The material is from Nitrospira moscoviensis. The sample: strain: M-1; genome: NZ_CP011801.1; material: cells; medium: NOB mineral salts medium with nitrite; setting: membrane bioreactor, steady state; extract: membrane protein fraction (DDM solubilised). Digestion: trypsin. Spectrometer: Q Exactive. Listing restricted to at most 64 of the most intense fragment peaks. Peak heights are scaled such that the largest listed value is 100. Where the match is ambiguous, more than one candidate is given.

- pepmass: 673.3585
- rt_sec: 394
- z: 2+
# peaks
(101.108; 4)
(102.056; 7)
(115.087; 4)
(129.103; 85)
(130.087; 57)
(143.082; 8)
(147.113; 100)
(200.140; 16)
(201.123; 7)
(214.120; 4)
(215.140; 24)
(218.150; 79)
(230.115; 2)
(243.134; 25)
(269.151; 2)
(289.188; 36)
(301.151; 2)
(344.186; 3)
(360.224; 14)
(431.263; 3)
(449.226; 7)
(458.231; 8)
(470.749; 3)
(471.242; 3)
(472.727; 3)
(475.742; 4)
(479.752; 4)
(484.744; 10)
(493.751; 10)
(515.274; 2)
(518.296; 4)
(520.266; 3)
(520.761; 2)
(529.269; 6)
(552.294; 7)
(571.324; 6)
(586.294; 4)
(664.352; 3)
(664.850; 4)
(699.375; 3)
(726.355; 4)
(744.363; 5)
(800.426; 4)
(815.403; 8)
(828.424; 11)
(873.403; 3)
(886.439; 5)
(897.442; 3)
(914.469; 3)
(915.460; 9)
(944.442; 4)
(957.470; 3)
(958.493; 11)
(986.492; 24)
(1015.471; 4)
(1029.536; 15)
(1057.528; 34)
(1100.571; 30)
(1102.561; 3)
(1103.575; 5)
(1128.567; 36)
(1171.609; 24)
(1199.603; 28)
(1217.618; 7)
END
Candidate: LETARQESAAAAK
Certainty: high, 99%
Next best: none close
Modified residues: none
Species: Nitrospira moscoviensis
Measured neutral mass: 1344.702 Da
Peaks accounted for: 147.113: y1 | 218.150: y2 | 289.188: y3 | 360.224: y4 | 431.263: y5 | 518.296: y6 | 1103.575: y11 | 552.294: y11^2 | 243.134: b2 | 344.186: b3 | 571.324: b5 | 699.375: b6 | 828.424: b7 | 915.460: b8 | 458.231: b8^2 | 986.492: b9 | 493.751: b9^2 | 1057.528: b10 | 529.269: b10^2 | 1128.567: b11 | 1199.603: b12 | 129.103: y1-18 | 130.087: y1-17 | 200.140: y2-18 | 201.123: y2-17 | 914.469: y9-17 | 897.442: b8-18 | 449.226: b8-18^2 | 484.744: b9-18^2 | 520.266: b10-18^2 | 215.140: a2 | 800.426: a7 | 958.493: a9 | 1029.536: a10 | 1100.571: a11 | 1171.609: a12 | 664.352: precursor-18^2 | 664.850: precursor-17^2 | 115.087: internal AA-28 | 143.082: internal AA | 214.120: internal AAA | 230.115: internal SAA | 301.151: internal SAAA | 101.108: immonium K | 102.056: immonium E